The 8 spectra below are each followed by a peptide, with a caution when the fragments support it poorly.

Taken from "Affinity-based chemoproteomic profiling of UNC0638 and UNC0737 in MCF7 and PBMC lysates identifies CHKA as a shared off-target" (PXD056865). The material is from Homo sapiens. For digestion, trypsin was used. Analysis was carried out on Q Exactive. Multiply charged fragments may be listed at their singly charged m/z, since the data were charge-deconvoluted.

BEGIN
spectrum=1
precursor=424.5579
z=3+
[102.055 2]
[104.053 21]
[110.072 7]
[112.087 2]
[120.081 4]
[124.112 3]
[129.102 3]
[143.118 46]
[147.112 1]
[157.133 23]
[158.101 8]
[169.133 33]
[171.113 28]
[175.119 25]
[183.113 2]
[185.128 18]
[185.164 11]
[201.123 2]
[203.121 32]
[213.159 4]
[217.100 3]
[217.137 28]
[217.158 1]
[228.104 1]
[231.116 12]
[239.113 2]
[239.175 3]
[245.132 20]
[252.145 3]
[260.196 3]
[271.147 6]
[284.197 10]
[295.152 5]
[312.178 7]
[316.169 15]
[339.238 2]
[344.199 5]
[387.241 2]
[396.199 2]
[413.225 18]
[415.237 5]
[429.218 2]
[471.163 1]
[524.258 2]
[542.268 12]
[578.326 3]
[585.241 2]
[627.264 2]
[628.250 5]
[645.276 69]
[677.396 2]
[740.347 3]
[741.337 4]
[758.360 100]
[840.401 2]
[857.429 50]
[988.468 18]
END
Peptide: VALMVLCETHR
Posterior probability: 0.99
Precursor mass error: -0.6 ppm
Backbone bonds with an ion: 9 of 10
Organism: Homo sapiens
Neutral mass: 1270.652 Da
Fragment assignments:
E immonium	102.06
M immonium	104.05
H immonium	110.07
R-NH3 immonium	112.09
a2	143.12
internal AL-CO	157.13
b2	171.11
y1	175.12
internal AL	185.13
internal VL-CO	185.16
internal MV-CO	203.12
internal VL	213.16
internal LC	217.10
internal LM-CO	217.14
internal MV	231.12
internal TH	239.11
internal LM	245.13
b3	284.20
y2-NH3	295.15
y2	312.18
internal ALM	316.17
internal LMV	344.20
a4	387.24
y3-NH3	396.20
y3	413.23
b4	415.24
y7^2	429.22
internal CETH	471.16
y4-H2O	524.26
y4	542.27
y5-H2O	627.26
y5-NH3	628.25
y5	645.28
y6-H2O	740.35
y6-NH3	741.34
y6	758.36
y7-NH3	840.40
y7	857.43
y8	988.47

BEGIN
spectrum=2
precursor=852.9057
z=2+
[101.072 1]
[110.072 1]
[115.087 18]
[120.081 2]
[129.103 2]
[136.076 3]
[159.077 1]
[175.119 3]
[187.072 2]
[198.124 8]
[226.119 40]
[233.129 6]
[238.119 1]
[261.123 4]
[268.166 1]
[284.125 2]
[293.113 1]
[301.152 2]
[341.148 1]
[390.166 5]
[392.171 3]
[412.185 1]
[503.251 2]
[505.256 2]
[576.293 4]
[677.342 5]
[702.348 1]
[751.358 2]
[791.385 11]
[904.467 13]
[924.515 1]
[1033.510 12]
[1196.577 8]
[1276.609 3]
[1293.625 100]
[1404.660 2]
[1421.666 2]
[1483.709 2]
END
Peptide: DAPQPYELNTAINCR
Posterior probability: 0.99
Precursor mass error: +1.8 ppm
Backbone bonds with an ion: 12 of 14
Organism: Homo sapiens
Neutral mass: 1703.797 Da
Fragment assignments:
Q immonium	101.07
Y immonium	136.08
a2	159.08
y1	175.12
b2	187.07
internal PQ-CO	198.12
internal PQ	226.12
internal PY-CO	233.13
internal PY	261.12
b3	284.13
internal YE	293.11
internal PYE	390.17
y3	392.17
b4	412.19
internal PYEL	503.25
y4	505.26
y5	576.29
y6	677.34
y12-H2O^2	702.35
y13-NH3^2	751.36
y7	791.39
y8	904.47
y9	1033.51
y10	1196.58
y11-NH3	1276.61
y11	1293.63
y12-NH3	1404.66

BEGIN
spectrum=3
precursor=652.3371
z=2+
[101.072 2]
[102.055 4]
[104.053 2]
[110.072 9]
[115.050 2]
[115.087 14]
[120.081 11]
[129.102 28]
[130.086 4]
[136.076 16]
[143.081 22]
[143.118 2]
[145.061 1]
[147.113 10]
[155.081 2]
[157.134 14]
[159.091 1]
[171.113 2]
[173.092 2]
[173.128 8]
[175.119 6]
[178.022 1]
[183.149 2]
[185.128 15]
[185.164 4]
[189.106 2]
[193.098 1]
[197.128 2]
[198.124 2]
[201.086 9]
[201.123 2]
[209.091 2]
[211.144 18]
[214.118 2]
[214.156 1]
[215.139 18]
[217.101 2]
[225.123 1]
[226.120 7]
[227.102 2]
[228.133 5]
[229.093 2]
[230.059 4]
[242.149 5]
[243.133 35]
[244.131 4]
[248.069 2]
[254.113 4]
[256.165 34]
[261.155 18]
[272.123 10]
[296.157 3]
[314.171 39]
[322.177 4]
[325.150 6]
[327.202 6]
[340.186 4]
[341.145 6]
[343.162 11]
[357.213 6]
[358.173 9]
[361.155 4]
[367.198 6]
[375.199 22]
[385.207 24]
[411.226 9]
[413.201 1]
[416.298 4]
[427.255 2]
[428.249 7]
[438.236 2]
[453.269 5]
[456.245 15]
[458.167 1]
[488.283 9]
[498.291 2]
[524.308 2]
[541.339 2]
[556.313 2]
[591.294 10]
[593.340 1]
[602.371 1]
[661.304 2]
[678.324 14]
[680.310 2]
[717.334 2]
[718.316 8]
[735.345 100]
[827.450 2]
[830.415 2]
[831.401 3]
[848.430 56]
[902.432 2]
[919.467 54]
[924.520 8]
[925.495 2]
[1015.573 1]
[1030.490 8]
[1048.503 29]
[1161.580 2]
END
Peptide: AALEALGSCLNNK
Posterior probability: 0.99
Precursor mass error: -0.4 ppm
Backbone bonds with an ion: 11 of 12
Organism: Homo sapiens
Neutral mass: 1302.660 Da
Fragment assignments:
E immonium	102.06
a2	115.09
y1-H2O	129.10
y1-NH3	130.09
b2	143.08
internal LG-CO	143.12
internal GS	145.06
y1	147.11
internal AL-CO	157.13
internal LG	171.11
internal EA-CO	173.09
internal AL	185.13
internal CL-CO	189.11
internal EA	201.09
internal LE-CO	215.14
internal CL	217.10
internal LE-H2O	225.12
internal LN	228.13
internal NN	229.09
internal GSC-H2O	230.06
internal ALG	242.15
internal LE	243.13
y2-NH3	244.13
internal GSC	248.07
b3	256.17
y2	261.16
internal ALE	314.17
a4	357.21
y3-NH3	358.17
internal LGSC	361.16
b4-H2O	367.20
y3	375.20
b4	385.21
internal LEAL	427.26
a5	428.25
b5-H2O	438.24
b5	456.25
y4	488.28
y5	591.29
y6	678.32
y7-H2O	717.33
y7-NH3	718.32
y7	735.35
y8-H2O	830.42
y8-NH3	831.40
y8	848.43
y9-NH3	902.43
y9	919.47
y10-H2O	1030.49
y10	1048.50

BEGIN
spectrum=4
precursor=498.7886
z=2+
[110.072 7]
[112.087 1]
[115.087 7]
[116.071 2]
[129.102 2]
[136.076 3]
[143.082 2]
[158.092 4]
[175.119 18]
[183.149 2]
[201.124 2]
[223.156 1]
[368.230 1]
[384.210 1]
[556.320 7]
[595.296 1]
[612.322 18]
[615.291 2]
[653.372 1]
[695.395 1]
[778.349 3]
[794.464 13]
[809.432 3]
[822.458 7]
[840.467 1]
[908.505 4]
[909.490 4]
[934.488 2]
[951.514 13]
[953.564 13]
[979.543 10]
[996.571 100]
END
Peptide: none found
Neutral mass: 995.563 Da

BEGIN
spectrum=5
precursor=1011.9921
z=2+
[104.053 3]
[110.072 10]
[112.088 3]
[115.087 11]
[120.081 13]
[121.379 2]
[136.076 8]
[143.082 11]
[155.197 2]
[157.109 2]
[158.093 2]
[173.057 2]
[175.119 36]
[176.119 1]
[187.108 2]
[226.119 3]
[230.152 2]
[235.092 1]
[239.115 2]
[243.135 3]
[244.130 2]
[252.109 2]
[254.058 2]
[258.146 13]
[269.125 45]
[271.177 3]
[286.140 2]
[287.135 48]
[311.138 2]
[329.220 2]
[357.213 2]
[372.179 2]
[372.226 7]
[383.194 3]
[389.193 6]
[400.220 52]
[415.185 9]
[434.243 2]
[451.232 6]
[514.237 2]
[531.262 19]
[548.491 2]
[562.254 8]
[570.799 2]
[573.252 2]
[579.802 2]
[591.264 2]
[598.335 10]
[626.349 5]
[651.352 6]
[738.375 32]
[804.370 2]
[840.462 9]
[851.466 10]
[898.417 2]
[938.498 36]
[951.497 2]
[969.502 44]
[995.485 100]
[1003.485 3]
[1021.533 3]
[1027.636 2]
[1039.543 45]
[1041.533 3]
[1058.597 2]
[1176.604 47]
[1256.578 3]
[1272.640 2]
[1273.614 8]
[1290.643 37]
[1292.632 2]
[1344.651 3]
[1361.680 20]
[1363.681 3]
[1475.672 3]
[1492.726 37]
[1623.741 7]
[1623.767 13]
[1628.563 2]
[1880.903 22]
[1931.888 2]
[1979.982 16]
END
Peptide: [Carbamyl]-VSGLMMANHTSISSLFER
Posterior probability: 0.90
Precursor mass error: +1.7 ppm
Backbone bonds with an ion: 14 of 17
Organism: Homo sapiens
Neutral mass: 2021.970 Da
Fragment assignments:
M immonium	104.05
H immonium	110.07
R-NH3 immonium	112.09
a1	115.09
F immonium	120.08
b1	143.08
y1-H2O	157.11
y1-NH3	158.09
y1	175.12
internal HT	239.12
internal NH	252.11
internal SGL	258.15
b3-H2O	269.13
b3	287.14
a4	372.23
b4	400.22
y3	451.23
b5	531.26
y10-H2O^2	579.80
y5	651.35
y6	738.38
y7	851.47
y8	938.50
parent-NH3^2	1003.49
y9-H2O	1021.53
y9	1039.54
y10	1176.60
y11-H2O	1272.64
y11-NH3	1273.61
y11	1290.64
y12-NH3	1344.65
y12	1361.68
y13	1492.73
y14	1623.77
y17	1880.90

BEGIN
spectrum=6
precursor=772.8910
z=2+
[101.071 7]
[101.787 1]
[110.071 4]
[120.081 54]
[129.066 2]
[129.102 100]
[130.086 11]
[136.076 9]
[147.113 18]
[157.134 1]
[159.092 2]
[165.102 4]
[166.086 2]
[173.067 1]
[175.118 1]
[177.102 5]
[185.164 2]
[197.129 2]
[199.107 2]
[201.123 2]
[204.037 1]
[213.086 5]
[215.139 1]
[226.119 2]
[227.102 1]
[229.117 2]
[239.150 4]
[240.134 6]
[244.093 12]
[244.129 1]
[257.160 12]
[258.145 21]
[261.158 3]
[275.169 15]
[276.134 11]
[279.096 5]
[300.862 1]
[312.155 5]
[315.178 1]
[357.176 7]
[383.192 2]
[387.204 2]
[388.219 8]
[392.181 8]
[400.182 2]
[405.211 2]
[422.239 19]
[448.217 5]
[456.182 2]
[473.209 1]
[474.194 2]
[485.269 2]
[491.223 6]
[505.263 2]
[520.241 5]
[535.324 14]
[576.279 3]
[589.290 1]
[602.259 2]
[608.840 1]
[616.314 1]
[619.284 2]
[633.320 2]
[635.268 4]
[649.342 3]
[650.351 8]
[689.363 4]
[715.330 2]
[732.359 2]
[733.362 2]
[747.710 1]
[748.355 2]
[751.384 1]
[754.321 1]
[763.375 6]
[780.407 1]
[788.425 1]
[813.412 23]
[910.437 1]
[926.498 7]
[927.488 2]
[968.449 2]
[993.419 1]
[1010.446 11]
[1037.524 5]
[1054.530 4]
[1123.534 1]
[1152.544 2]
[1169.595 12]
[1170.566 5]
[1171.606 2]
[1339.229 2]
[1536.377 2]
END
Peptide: [Carbamyl]-GFKDQIYDIFQK
Posterior probability: 0.90
Precursor mass error: +0.2 ppm
Backbone bonds with an ion: 10 of 11
Organism: Homo sapiens
Neutral mass: 1543.767 Da
Fragment assignments:
Q immonium	101.07
F immonium	120.08
y1-H2O	129.10
y1-NH3	130.09
Y immonium	136.08
y1	147.11
internal DI-CO	201.12
internal DI	229.12
internal DQ	244.09
internal KD	244.13
y2-H2O	257.16
y2-NH3	258.15
internal IF	261.16
y2	275.17
internal FQ	276.13
internal YD	279.10
internal DQI	357.18
internal IYD	392.18
y3-NH3	405.21
y3	422.24
b7^2	448.22
b4-H2O	473.21
b4-NH3	474.19
internal KDQI	485.27
b4	491.22
internal IYDI	505.26
internal DQIY	520.24
y4	535.32
y9-H2O^2	576.28
b5-NH3	602.26
b5	619.28
y5-NH3	633.32
y10^2	649.34
y5	650.35
b6-NH3	715.33
b6	732.36
y6	813.41
y7	926.50
b8-NH3	993.42
b8	1010.45
y8-NH3	1037.52
b9	1123.53
y9-NH3	1152.54
y9	1169.60

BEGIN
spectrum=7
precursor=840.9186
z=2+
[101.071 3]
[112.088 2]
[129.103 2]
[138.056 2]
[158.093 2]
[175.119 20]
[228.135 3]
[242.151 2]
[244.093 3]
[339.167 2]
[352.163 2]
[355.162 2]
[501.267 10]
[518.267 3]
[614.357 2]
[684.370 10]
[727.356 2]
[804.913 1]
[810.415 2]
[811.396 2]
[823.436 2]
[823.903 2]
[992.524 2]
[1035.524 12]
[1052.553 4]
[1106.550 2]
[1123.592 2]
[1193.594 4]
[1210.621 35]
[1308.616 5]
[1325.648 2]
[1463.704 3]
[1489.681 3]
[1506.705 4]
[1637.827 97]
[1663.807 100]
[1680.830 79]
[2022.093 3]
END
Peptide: [Carbamyl]-ALQDSAPDRPSPVER
Posterior probability: 0.85
Other candidates: other - 0.15
Precursor mass error: -0.0 ppm
Backbone bonds with an ion: 7 of 14
Organism: Homo sapiens
Neutral mass: 1679.823 Da
Fragment assignments:
Q immonium	101.07
R-NH3 immonium	112.09
y1-NH3	158.09
y1	175.12
b2	228.14
b3-NH3	339.17
y9-NH3^2	518.27
y6	684.37
y13^2	727.36
y9-NH3	1035.52
y9	1052.55
y10	1123.59
y11-NH3	1193.59
y11	1210.62
y12-NH3	1308.62
y12	1325.65
parent	1680.83

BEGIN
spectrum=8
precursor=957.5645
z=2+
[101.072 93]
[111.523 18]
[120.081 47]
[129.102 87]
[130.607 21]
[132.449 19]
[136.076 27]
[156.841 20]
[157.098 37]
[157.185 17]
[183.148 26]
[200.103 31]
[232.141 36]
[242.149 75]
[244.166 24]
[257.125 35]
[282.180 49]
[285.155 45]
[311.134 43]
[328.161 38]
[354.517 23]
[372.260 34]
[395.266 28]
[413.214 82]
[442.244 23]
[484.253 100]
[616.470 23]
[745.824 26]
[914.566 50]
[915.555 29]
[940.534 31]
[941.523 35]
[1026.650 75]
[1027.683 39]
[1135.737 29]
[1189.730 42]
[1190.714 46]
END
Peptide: [Carbamyl]-LQQAQLYPIAIFIKPK
Posterior probability: 0.40
Other candidates: other - 0.60
Neutral mass: 1913.114 Da
Fragment assignments:
Q immonium	101.07
F immonium	120.08
a1	129.10
Y immonium	136.08
b1	157.10
y2	244.17
internal PIA	282.18
b2	285.16
internal QQA	328.16
y3	372.26
internal PIAI	395.27
b3	413.21
b4	484.25
y10	1189.73